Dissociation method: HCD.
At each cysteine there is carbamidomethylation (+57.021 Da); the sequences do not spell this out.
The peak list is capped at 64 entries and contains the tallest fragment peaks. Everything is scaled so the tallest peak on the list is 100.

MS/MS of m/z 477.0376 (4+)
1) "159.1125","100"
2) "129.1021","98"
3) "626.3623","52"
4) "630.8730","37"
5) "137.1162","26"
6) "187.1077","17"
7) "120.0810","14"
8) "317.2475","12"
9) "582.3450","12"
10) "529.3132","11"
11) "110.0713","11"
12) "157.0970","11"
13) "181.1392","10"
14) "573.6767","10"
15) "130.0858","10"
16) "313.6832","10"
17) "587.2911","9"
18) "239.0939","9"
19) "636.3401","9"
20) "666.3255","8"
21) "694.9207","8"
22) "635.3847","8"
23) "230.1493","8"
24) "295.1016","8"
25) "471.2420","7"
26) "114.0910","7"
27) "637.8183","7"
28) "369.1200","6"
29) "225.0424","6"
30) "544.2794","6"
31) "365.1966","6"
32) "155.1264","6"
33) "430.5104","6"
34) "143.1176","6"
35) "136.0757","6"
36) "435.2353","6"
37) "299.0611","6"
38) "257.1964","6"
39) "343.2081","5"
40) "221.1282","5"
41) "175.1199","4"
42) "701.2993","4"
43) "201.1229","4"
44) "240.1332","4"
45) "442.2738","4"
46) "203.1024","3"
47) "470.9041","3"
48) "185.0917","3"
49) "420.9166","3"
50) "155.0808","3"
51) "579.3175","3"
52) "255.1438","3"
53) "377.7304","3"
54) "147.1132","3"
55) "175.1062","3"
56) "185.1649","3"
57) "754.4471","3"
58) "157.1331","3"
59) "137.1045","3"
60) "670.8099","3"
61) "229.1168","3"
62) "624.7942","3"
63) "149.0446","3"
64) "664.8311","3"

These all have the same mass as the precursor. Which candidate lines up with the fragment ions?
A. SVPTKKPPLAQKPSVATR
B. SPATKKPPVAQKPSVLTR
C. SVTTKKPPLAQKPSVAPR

C. Tally of matched b and y ions: 3 for A, 2 for B and 14 for C.

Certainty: very high, 99%
Annotation:
a2	159.11
y6	626.36
y12++	630.87
b2	187.11
y11++	582.35
y5	529.31
int(PS-CO)	157.10
y16+++	573.68
y6++	313.68
y13++	694.92
int(PPLAQK)	635.38
int(TK)	230.15
y16++++	430.51
int(KK)	257.20
y3	343.21
y1	175.12
int(VT)	201.12
y4	442.27
int(TT)	203.10
int(PS)	185.09
y12+++	420.92
y2-NH3	255.14
y7++	377.73
int(TT-CO)	175.11
y7	754.45